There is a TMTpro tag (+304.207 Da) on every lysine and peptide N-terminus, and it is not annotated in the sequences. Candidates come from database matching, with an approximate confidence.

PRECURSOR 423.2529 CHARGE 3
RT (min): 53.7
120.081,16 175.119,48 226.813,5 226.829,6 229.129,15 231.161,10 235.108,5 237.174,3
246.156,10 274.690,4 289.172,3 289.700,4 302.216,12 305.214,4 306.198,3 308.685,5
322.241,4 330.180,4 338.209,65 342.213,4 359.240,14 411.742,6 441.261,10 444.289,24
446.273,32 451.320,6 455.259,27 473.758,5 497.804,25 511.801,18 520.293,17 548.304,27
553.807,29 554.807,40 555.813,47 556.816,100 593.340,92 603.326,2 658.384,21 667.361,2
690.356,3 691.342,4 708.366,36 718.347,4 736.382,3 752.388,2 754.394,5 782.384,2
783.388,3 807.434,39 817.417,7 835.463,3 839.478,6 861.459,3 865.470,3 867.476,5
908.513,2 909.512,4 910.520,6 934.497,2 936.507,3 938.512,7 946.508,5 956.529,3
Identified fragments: 175.119 y(1), 246.156 y(2), 359.240 y(3), 446.273 y(4), 593.340 y(5), 708.366 y(6), 807.434 y(7), 231.161 b(1)^2, 338.209 b(3)^2, 411.742 b(4)^2, 909.512 b(5), 455.259 b(5)^2, 511.801 b(6)^2, 229.129 y(2)-17, 342.213 y(3)-17, 690.356 y(6)-18, 691.342 y(6)-17, 658.384 b(3)-17, 235.108 internal-FS, 120.081 imm F, 305.214 cleaved tag
Interpretation: RVDFSLAR
Reliability: 0.99
Modified residues: only the fixed ones
Monoisotopic mass: 1266.7369 Da
Precursor error: -0.0 ppm
Share of listed intensity explained: 51%
Neutral mass: 1266.737 Da
Order not shown by the fragments: none

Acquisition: The peptides result from digestion with trypsin. Acquisition instrument: Orbitrap Fusion Lumos.